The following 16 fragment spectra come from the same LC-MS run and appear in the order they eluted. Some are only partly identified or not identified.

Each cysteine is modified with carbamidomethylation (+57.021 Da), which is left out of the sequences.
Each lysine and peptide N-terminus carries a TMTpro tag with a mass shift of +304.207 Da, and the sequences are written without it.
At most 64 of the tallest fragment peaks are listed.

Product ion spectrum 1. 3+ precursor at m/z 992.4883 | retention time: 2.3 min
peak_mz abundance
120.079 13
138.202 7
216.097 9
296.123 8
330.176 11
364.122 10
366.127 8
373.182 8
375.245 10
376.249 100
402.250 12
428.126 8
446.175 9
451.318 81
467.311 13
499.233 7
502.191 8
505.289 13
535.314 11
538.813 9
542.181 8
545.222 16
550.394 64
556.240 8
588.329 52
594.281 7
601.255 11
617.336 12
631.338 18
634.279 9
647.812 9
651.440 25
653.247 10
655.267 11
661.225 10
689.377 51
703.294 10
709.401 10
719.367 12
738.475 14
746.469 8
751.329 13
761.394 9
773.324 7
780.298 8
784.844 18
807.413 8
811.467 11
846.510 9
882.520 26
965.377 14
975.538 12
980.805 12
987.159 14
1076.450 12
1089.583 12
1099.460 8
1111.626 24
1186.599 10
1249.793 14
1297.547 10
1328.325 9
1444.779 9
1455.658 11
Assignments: 451.318: y1 +K, 651.440: y3 +TV, 882.520: y6 +SGS, 1111.626: y8 +TQ, 376.249: b1 +A, 588.329: b3 +PN(+0.98), 689.377: b4 +T, 1186.599: b10, 216.097: int(SQ)
ID: APN(+0.98)TPASGANGDGSM(+15.99)SQTQSGSTVK 85%; alternatively none of these 15%
Calculated monoisotopic mass: 2974.4435 Da
Error: -0.1 ppm
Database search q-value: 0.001
Protein's organism: Achromobacter lyticus
Neutral mass: 2974.443 Da

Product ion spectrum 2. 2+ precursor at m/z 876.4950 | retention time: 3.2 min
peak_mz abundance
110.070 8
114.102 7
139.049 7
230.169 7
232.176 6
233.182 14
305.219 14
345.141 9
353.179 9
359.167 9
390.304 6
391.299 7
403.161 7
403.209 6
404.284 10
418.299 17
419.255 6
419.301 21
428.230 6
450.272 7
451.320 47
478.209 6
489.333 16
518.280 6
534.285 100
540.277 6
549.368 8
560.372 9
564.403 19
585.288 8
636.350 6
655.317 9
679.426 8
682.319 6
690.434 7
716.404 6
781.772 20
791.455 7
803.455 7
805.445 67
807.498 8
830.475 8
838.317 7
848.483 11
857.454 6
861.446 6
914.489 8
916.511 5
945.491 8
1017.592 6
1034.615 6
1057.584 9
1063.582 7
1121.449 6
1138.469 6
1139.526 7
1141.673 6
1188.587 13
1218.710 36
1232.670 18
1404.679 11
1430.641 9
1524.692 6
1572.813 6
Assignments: 451.320: y1 +K, 564.403: y2 +I, 679.426: y3 +D, 807.498: y4 +Q, 1034.615: y6 +VQ, 1218.710: y8 +PS, 419.255: b1 +N, 534.285: b2 +D, 945.491: b6, 1188.587: b8 +QD, 1017.592: y6-NH3, 540.277: int(PSVQQ)
ID: NDPSVQQDIK 99%
Calculated monoisotopic mass: 1750.9711 Da
Error: +2.5 ppm
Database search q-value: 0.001
Protein's organism: Homo sapiens
Neutral mass: 1750.975 Da

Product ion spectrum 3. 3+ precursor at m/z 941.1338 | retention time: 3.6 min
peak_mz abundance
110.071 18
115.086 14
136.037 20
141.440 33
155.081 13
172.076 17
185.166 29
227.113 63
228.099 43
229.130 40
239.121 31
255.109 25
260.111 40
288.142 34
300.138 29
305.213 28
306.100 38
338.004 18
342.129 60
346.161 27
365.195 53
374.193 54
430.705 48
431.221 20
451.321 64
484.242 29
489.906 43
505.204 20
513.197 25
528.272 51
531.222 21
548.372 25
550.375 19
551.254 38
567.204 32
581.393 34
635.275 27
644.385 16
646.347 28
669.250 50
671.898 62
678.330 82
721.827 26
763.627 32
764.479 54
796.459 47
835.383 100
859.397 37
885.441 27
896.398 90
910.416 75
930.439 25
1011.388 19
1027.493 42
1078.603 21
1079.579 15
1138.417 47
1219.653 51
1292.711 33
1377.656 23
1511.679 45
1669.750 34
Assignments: 451.321: y1 +K, 764.479: y4 +IAE, 859.397: b4, 930.439: b5 +A, 551.254: b7++ +NG, 721.827: b10++ +PED, 110.071: Imm-H, 305.213: cleaved tag
ID: HECQANGPEDLN(+0.98)RACIAEK 50%; alternatively none of these 50%
Neutral mass: 2820.380 Da

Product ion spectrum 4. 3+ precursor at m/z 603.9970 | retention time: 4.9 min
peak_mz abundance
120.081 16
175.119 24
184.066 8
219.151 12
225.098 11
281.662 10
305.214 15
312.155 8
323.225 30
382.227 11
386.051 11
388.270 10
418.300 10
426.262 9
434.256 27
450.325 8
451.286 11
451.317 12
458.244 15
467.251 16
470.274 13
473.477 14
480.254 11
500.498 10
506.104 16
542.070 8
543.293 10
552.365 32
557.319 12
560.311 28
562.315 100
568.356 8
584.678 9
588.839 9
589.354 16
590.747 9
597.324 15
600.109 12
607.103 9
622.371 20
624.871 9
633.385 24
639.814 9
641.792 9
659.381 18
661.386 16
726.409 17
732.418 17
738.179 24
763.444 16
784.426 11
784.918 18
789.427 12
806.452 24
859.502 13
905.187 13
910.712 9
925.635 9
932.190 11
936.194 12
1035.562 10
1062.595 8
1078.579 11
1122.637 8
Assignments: 175.119: y1 +R, 560.311: y4 +ER(+0.98)V, 659.381: y5 +V, 806.452: y6 +F, 434.256: b1 +E, 562.315: b2 +Q, 661.386: b3 +V, 732.418: b4 +A, 543.293: y4-NH3, 789.427: y6-NH3, 633.385: a3, 120.081: Imm-F, 305.214: cleaved tag
ID: EQVANSAFVER(+0.98)VR 90%
Calculated monoisotopic mass: 1808.9706 Da
Error: -0.8 ppm
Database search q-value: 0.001
Neutral mass: 1808.969 Da

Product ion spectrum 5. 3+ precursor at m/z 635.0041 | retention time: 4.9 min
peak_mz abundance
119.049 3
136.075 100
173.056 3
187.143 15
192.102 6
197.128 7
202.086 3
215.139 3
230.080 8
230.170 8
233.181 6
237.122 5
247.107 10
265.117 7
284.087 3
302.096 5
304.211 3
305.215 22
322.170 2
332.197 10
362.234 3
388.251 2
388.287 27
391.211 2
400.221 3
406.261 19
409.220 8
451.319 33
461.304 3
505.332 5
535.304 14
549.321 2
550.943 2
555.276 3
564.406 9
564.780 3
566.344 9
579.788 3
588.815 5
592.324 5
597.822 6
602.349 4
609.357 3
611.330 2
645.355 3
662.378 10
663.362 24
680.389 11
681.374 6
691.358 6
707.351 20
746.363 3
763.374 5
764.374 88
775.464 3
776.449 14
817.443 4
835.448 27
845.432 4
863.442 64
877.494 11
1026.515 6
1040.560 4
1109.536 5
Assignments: 451.319: y1 +K, 566.344: y2 +D, 663.362: y3 +N(-17.03), 776.449: y4 +L, 877.494: y5 +T, 1040.560: y6 +Y, 406.261: b1 +T, 535.304: b2 +E, 592.324: b3 +G, 707.351: b4 +D, 764.374: b5 +G, 863.442: b6 +V, 549.321: y2-NH3, 645.355: y3-H2O, 746.363: b5-H2O, 845.432: b6-H2O, 1109.536: b8-H2O, 835.448: a6, 173.056: int(GD), 187.143: int(TL-CO), 197.128: int(TL-H2O), 215.139: int(TL), 237.122: int(YT-CO), 247.107: int(YT-H2O), 265.117: int(YT), 284.087: int(EGD-H2O), 302.096: int(EGD), 136.075: Imm-Y, 305.215: cleaved tag
ID: TEGDGVYTLN(-17.03)DK 65%; alternatively none of these 35%
Neutral mass: 1901.990 Da

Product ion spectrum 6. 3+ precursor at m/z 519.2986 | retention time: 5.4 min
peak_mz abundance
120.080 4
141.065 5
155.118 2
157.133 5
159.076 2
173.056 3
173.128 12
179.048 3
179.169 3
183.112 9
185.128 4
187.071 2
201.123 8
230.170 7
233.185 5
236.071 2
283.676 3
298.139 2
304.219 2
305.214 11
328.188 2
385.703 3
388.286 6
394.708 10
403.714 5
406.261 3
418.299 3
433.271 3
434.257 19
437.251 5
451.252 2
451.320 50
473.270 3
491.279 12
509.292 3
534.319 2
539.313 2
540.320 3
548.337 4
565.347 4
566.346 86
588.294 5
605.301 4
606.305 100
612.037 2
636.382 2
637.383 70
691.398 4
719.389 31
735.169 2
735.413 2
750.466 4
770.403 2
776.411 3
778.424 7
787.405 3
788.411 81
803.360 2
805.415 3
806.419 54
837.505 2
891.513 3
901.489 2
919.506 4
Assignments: 451.320: y1 +K, 566.346: y2 +D, 283.676: y2++, 637.383: y3 +A, 750.466: y4 +L, 837.505: y5 +S, 434.257: b1 +E, 491.279: b2 +G, 606.305: b3 +D, 719.389: b4 +L, 806.419: b5 +S, 919.506: b6 +L, 548.337: y2-H2O, 473.270: b2-H2O, 588.294: b3-H2O, 788.411: b5-H2O, 901.489: b6-H2O, 406.261: a1, 691.398: a4, 778.424: a5, 891.513: a6, 157.133: int(LA-CO), 159.076: int(AD-CO), 173.056: int(GD), 173.128: int(LS-CO), 183.112: int(LS-H2O), 185.128: int(LA), 187.071: int(AD), 201.123: int(LS), 305.214: cleaved tag
ID: EGDLSLADK 99%
Calculated monoisotopic mass: 1554.8750 Da
Error: -0.7 ppm
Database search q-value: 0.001
Protein's organism: Homo sapiens
Neutral mass: 1554.874 Da

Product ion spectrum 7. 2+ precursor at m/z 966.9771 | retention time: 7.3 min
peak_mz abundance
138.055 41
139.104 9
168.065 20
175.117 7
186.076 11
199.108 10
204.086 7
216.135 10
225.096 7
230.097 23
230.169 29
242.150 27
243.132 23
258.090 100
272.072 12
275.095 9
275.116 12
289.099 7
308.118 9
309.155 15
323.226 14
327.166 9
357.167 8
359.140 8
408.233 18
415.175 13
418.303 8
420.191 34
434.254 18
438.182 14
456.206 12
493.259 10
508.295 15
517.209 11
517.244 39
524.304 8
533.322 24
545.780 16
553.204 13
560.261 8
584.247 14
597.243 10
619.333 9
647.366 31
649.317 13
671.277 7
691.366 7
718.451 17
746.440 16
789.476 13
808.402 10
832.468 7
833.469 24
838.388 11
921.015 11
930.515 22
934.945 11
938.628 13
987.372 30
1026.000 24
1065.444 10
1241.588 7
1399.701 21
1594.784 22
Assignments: 420.191: y3 +CQL, 517.244: y4 +P, 434.254: b1 +E, 533.322: b2 +V, 647.366: b3 +N, 746.440: b4 +V, 833.469: b5 +S, 930.515: b6 +P, 242.150: y2-H2O, 243.132: y2-NH3, 1399.701: b10-NH3, 309.155: int(PTQ-H2O), 327.166: int(PTQ), 359.140: int(CPT), 584.247: int(PCPTQ)
ID: EVNVSPCPTQPCQL 99%
Calculated monoisotopic mass: 1931.9406 Da
Error: -0.5 ppm
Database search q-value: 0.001
Protein's organism: Homo sapiens
Neutral mass: 1931.940 Da

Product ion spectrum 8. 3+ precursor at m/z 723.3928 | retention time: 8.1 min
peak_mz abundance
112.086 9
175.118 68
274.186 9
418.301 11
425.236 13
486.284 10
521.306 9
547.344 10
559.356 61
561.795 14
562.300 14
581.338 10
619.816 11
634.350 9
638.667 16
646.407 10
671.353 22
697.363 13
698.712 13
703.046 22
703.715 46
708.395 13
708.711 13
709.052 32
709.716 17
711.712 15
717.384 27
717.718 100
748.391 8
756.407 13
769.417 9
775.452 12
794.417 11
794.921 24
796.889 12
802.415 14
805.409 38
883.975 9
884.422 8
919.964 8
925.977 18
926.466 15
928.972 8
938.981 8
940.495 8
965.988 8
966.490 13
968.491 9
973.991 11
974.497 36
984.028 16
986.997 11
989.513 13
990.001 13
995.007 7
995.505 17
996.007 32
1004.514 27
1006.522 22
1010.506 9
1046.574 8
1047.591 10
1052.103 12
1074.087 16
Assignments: -
ID: none found
Neutral mass: 2167.157 Da

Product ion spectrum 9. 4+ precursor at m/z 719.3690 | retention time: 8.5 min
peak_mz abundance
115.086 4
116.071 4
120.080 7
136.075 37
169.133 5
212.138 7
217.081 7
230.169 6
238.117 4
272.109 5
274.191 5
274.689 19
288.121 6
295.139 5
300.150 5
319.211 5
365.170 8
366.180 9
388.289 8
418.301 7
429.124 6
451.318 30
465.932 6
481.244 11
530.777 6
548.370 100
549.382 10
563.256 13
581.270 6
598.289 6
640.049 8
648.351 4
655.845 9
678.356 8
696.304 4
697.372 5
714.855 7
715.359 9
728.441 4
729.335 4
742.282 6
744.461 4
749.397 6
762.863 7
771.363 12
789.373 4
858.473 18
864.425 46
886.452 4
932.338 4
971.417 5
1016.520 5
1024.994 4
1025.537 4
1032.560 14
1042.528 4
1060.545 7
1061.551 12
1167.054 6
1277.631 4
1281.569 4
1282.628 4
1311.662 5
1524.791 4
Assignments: 451.318: y1 +K, 548.370: y2 +P, 274.689: y2++, 418.301: b1 +L, 648.351: b3 +DD, 749.397: b4 +T, 864.425: b5 +D, 1060.545: b7 +PV, 1042.528: b7-H2O, 217.081: int(DT), 136.075: Imm-Y, 1061.551: b7 isotope
ID: LDDTDPVPRGAGSAMSTDAYPK with an M+2 precursor 80%; alternatively none of these 20%
Neutral mass: 2873.447 Da (M+2 peak)

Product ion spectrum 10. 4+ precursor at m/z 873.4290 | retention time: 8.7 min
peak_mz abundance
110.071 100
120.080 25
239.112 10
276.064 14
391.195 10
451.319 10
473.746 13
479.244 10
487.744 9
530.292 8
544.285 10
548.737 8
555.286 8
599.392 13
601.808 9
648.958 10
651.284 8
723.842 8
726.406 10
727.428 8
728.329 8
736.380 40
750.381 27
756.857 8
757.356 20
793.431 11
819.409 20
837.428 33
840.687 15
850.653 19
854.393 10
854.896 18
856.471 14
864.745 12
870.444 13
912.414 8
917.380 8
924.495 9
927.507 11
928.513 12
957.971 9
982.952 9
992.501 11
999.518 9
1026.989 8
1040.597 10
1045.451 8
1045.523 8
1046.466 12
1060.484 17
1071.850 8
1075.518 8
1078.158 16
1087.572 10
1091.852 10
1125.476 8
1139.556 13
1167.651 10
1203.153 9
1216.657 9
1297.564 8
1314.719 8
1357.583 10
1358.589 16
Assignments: 451.319: y1 +K, 727.428: y3 +EF, 856.471: y4 +E, 927.507: y5 +A, 1040.597: y6 +L, 736.380: b5, 837.428: b6 +T, 487.744: b7++ +H, 1087.572: b8 +L, 544.285: b8++, 854.393: b14++, 819.409: b6-H2O, 110.071: Imm-H, 120.080: Imm-F, 854.896: b14++ isotope, 928.513: y5 isotope
ID: STAGDTHLGGEDFDN(+0.98)RM(+15.99)VSHLAEEFK with an M+2 precursor 90%
Calculated monoisotopic mass: 3487.6811 Da
Protein's organism: Homo sapiens
Neutral mass: 3489.687 Da (M+2 peak)

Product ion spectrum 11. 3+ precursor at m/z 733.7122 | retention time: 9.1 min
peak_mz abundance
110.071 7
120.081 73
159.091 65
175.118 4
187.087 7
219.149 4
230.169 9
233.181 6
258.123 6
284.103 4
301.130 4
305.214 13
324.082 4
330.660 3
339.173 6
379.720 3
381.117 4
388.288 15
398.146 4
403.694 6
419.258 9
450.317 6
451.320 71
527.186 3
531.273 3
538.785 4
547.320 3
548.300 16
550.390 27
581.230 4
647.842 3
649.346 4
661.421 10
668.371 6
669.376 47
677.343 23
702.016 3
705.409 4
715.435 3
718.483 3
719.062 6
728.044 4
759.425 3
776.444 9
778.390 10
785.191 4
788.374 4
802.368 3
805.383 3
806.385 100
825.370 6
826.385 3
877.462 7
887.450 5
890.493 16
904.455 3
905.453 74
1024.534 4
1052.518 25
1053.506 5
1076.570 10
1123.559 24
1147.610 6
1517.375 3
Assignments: 451.320: y1 +K, 550.390: y2 +V, 776.444: y4 +N(-17.03)E, 890.493: y5 +N, 1076.570: y6 +W, 538.785: y6++, 1147.610: y7 +A, 647.842: y8++ +F, 419.258: b1 +N, 548.300: b2 +E, 677.343: b3 +E, 806.385: b4 +E, 905.453: b5 +V, 1052.518: b6 +F, 1123.559: b7 +A, 661.421: y3-H2O, 759.425: y4-NH3, 379.720: y4-H2O++, 531.273: b2-NH3, 788.374: b4-H2O, 887.450: b5-H2O, 649.346: a3, 778.390: a4, 877.462: a5, 1024.534: a6, 728.044: parent-NH3+++, 258.123: int(AW), 301.130: int(WN), 398.146: int(WNN(-17.03)), 527.186: int(WNN(-17.03)E), 120.081: Imm-F, 159.091: Imm-W, 305.214: cleaved tag
ID: NEEEVFAWNN(-17.03)EVK 70%; alternatively none of these 30%
Neutral mass: 2198.115 Da

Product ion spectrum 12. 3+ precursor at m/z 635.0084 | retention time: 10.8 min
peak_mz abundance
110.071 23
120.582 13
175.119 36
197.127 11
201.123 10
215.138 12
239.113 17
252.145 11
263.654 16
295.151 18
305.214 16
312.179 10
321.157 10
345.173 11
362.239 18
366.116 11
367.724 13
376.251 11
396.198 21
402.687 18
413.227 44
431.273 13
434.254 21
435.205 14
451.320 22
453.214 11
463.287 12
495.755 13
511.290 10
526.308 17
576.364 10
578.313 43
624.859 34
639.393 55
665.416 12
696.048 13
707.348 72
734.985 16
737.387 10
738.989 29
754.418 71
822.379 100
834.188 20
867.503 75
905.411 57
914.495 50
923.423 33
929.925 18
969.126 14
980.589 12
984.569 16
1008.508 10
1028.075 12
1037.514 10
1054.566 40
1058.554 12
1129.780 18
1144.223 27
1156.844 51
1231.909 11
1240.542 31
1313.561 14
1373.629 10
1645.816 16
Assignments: 175.119: y1 +R, 312.179: y2 +H, 413.227: y3 +T, 526.308: y4 +I, 263.654: y4++, 639.393: y5 +I, 754.418: y6 +D, 867.503: y7 +I, 434.254: y7++, 980.589: y8 +I, 362.239: b1 +G, 463.287: b2 +T, 578.313: b3 +D, 707.348: b4 +E, 822.379: b5 +D, 923.423: b6 +T, 295.151: y2-NH3, 396.198: y3-NH3, 737.387: y6-NH3, 905.411: b6-H2O, 197.127: int(TI-H2O), 215.138: int(TI), 239.113: int(TH), 110.071: Imm-H, 305.214: cleaved tag
ID: GTDEDTIIDIITHR 99%
Calculated monoisotopic mass: 1902.0019 Da
Error: +0.8 ppm
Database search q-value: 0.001
Protein's organism: Homo sapiens
Neutral mass: 1902.003 Da

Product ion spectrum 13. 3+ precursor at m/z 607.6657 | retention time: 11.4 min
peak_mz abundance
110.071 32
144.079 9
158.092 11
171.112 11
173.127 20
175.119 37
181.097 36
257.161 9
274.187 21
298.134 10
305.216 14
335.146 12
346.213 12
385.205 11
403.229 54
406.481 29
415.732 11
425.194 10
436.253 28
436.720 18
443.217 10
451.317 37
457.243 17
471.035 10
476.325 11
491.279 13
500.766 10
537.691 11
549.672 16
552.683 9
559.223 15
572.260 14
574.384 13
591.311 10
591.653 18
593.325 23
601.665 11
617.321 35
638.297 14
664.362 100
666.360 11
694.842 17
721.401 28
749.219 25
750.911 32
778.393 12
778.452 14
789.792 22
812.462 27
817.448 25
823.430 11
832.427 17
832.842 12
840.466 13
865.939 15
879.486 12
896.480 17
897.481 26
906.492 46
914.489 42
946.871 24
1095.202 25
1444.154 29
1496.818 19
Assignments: 175.119: y1 +R, 274.187: y2 +V, 403.229: y3 +E, 617.321: y5 +VD, 817.448: y7 +TV, 914.489: y8 +P, 436.253: b1 +M, 664.362: b3 +ID, 906.492: b5 +LE, 158.092: y1-NH3, 257.161: y2-NH3, 896.480: y8-H2O, 305.216: cleaved tag, 897.481: y8-H2O isotope
ID: MIDLEPTVVDEVR with an M+1 precursor 99%
Calculated monoisotopic mass: 1818.9722 Da
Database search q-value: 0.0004
Protein's organism: Homo sapiens
Neutral mass: 1819.975 Da (M+1 peak)

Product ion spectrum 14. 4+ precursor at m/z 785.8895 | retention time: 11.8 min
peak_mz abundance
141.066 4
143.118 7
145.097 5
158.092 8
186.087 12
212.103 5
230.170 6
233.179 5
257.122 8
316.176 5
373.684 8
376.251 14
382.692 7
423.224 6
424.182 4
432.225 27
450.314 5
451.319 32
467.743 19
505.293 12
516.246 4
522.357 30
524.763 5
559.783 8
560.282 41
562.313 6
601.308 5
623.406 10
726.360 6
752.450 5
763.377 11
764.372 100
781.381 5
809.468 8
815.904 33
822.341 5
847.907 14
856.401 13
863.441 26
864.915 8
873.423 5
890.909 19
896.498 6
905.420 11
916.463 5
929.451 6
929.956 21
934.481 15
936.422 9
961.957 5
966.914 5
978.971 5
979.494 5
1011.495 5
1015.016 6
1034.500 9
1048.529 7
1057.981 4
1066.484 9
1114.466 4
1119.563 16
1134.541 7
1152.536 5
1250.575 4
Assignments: 451.319: y1 +K, 522.357: y2 +A, 623.406: y3 +T, 752.450: y4 +E, 809.468: y5 +G, 896.498: y6 +S, 847.907: y13++, 905.420: y14++ +D, 961.957: y15++ +L, 1011.495: y16++ +V, 376.251: b1 +A, 505.293: b2 +E, 562.313: b3 +G, 764.372: b5 +SD, 863.441: b6 +V, 934.481: b7 +A, 1048.529: b8 +N, 1119.563: b9 +A, 815.904: y13-CH4SO++, 873.423: y14-CH4SO++, 929.956: y15-CH4SO++, 979.494: y16-CH4SO++, 916.463: b7-H2O, 781.381: parent-H2O++++, 158.092: int(AN-CO), 186.087: int(AN), 257.122: int(ANA)
ID: AEGSDVANAVLDGADCIM(+15.99)LSGETAK, carrying a sodium ion in place of a proton (+21.982 Da) at an undetermined site 90%
Protein's organism: Homo sapiens
Neutral mass: 3139.529 Da

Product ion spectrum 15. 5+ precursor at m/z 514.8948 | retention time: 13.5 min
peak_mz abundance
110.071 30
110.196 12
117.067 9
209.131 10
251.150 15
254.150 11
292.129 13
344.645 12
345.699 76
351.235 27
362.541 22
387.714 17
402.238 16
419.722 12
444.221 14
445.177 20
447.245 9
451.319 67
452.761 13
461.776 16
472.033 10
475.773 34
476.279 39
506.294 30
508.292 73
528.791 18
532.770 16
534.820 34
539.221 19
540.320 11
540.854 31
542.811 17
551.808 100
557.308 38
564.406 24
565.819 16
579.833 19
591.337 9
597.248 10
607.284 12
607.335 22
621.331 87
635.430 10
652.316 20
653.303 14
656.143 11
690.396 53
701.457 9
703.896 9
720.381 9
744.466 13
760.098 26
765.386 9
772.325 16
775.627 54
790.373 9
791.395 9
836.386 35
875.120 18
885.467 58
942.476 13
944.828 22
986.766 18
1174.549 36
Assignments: 451.319: y1 +K, 564.406: y2 +L, 701.457: y3 +H, 351.235: y3++, 508.292: y7++, 551.808: y8++ +S, 690.396: b3 +TFH, 345.699: b3++, 402.238: b4++ +I, 475.773: b5++ +F, 557.308: b6++ +Y, 621.331: b7++ +Q, 542.811: y8-H2O++, 251.150: int(HI), 292.129: int(YQ), 110.071: Imm-H, 476.279: b5++ isotope
ID: TFHIFYQLLSGAGEHLK with an M+1 precursor 99%
Calculated monoisotopic mass: 2568.4350 Da
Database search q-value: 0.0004
Protein's organism: Homo sapiens
Neutral mass: 2569.438 Da (M+1 peak)

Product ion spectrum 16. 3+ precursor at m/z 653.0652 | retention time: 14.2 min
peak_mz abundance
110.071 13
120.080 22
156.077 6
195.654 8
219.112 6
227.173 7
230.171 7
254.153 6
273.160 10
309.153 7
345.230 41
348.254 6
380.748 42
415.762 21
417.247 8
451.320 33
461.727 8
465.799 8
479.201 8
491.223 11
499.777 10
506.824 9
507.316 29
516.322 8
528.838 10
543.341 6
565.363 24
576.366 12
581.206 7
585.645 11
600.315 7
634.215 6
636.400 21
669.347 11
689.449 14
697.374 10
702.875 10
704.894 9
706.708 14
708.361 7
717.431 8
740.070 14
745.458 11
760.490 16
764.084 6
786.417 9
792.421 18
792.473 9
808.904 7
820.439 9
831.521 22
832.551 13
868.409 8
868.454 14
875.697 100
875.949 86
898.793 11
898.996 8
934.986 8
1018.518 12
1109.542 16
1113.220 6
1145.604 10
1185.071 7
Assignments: 451.320: y1 +K, 565.363: y2 +N, 636.400: y3 +A, 576.366: b3 +TGI, 689.449: b4 +I, 760.490: b5 +A, 831.521: b6 +A, 120.080: Imm-F
ID: TGIIAAVTAFAANK with an M+1 precursor 99%
Calculated monoisotopic mass: 1955.1701 Da
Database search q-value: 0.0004
Protein's organism: Homo sapiens
Neutral mass: 1956.174 Da (M+1 peak)

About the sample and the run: Sample organism: Homo sapiens. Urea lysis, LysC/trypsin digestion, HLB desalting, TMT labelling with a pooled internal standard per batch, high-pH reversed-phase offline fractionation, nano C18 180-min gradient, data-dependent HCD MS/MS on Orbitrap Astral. Sample conditions: run type: fraction series; material: spinal cord tissue; extract: high-pH reversed-phase peptide fraction; fraction: 57. The protease used was trypsin. The instrument was Orbitrap Astral, and the fragmentation method was HCD.